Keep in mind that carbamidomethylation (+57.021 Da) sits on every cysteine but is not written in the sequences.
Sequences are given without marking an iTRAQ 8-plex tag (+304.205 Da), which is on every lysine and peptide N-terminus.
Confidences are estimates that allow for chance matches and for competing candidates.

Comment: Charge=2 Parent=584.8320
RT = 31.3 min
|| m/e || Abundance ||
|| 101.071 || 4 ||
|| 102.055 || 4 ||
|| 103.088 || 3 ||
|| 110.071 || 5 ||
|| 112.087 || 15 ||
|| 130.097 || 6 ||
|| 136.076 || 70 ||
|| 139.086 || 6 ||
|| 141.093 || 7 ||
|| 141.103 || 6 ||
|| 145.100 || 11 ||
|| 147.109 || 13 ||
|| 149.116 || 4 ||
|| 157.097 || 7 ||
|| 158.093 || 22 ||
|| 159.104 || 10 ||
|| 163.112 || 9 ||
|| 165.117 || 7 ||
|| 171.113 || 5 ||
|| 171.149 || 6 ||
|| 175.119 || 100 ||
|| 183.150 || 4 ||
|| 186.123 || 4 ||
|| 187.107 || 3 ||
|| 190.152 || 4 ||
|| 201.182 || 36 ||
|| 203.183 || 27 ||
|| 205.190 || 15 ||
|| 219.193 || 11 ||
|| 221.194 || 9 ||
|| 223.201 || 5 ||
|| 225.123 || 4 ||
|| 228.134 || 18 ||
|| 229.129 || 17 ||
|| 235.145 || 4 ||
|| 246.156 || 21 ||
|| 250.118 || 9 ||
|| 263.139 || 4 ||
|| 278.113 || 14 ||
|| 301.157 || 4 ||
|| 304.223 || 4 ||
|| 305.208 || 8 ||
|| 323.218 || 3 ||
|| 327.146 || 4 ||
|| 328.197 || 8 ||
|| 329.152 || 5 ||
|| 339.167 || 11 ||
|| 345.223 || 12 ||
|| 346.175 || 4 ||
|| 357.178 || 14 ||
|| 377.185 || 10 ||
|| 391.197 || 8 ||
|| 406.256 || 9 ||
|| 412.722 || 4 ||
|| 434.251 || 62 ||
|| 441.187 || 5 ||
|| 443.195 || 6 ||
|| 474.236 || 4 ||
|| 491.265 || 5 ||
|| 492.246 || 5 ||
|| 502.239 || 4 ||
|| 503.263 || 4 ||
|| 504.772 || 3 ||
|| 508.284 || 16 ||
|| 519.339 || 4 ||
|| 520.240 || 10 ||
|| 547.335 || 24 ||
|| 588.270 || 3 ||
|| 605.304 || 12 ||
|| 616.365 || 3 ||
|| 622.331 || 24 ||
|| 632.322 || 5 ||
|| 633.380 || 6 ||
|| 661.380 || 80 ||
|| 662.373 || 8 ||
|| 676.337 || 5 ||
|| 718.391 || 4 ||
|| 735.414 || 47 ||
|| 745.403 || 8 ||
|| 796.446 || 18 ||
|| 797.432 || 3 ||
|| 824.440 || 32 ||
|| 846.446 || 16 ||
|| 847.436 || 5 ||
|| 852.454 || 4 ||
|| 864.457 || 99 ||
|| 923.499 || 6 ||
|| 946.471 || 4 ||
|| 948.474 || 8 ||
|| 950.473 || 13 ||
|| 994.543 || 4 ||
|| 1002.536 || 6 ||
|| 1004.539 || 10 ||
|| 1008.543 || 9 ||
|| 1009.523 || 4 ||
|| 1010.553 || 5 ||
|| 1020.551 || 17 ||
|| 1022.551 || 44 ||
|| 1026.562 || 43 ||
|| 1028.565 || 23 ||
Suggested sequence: ELNYVAR
Estimated probability: 0.99
PTMs: only the fixed ones; Formula: C45[13C]7H85N14[15N]O15; Theoretical neutral mass: 1167.6555 Da; Explained intensity: 50%; Bonds covered: 6 of 6; Protein: Bis(5'-nucleosyl)-tetraphosphatase [asymmetrical] (NUDT2, A0A8C2NT28); Protein's organism: Capra hircus; Measured neutral mass: 1167.649 Da; Order not shown by the fragments: none
Peak identities: 175.119 -> y1, 246.156 -> y2, 345.223 -> y3, 508.284 -> y4, 622.331 -> y5, 735.414 -> y6, 434.251 -> b1, 547.335 -> b2, 661.380 -> b3, 824.440 -> b4, 923.499 -> b5, 994.543 -> b6, 158.093 -> y1-NH3, 229.129 -> y2-NH3, 328.197 -> y3-NH3, 491.265 -> y4-NH3, 605.304 -> y5-NH3, 718.391 -> y6-NH3, 406.256 -> a1, 519.339 -> a2, 633.380 -> a3, 796.446 -> a4, 171.113 -> int(VA), 228.134 -> int(LN), 235.145 -> int(YV-CO), 250.118 -> int(NY-CO), 263.139 -> int(YV), 278.113 -> int(NY), 391.197 -> int(LNY), 102.055 -> imm. E, 112.087 -> imm. R-NH3, 136.076 -> imm. Y

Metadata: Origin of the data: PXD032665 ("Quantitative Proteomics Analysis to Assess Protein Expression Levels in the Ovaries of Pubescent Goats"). Sample organism: Capra hircus. Sample details: strain: Anhui white goat; material: ovary; itraq mix: prepubertal and pubertal ovaries. Digestion was done with trypsin. Instrument: Q Exactive HF.